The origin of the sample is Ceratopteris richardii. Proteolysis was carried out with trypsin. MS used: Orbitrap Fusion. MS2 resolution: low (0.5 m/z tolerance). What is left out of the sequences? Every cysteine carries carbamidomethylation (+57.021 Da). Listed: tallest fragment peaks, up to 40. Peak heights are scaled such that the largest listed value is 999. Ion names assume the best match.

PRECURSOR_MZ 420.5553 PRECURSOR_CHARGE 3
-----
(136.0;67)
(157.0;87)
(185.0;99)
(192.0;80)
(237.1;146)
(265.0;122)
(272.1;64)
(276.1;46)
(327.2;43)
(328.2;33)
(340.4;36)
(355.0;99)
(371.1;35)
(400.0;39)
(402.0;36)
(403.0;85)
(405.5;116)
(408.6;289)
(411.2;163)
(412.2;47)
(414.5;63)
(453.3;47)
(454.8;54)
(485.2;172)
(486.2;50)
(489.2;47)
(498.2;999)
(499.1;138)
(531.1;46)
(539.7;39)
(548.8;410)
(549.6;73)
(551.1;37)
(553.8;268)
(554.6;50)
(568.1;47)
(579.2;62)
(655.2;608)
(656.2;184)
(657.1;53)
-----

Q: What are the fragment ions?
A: 405.5 [y6++], 454.8 [y7++], 498.2 [y8++], 548.8 [y9++], 265.0 [b2], 355.0 [b6++], 237.1 [a2]

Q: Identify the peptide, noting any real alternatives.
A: YTSVEEYLKK (high)

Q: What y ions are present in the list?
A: y6, y7, y8 and y9.

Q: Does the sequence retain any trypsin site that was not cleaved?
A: Yes: after K9 (1 in all).

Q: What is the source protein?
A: NmrA-like domain-containing protein (KP509_07G010600, A0A8T2UBW9), residues 294 to 303.